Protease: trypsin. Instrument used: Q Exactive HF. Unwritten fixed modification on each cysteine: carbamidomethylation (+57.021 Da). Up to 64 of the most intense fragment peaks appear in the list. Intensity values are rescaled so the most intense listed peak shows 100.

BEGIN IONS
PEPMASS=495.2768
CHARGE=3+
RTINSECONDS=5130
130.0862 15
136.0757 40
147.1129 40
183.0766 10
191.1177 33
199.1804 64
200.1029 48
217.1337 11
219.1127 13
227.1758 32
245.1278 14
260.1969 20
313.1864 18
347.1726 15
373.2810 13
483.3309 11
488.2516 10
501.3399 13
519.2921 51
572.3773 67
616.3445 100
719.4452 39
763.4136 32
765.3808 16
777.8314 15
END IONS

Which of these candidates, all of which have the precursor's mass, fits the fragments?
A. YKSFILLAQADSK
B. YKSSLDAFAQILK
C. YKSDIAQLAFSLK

B, that is, YKSSLDAFAQILK. Per candidate, the matched b and y ions number 1 for A, 7 for B and 2 for C.

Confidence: firm
Labelled peaks: 147.1129 is y1 | 260.1969 is y2 | 373.2810 is y3 | 501.3399 is y4 | 572.3773 is y5 | 719.4452 is y6 | 765.3808 is b7 | 130.0862 is y1-NH3 | 483.3309 is y4-H2O | 313.1864 is internal-AQI | 347.1726 is internal-FAQ | 136.0757 is imm(Y)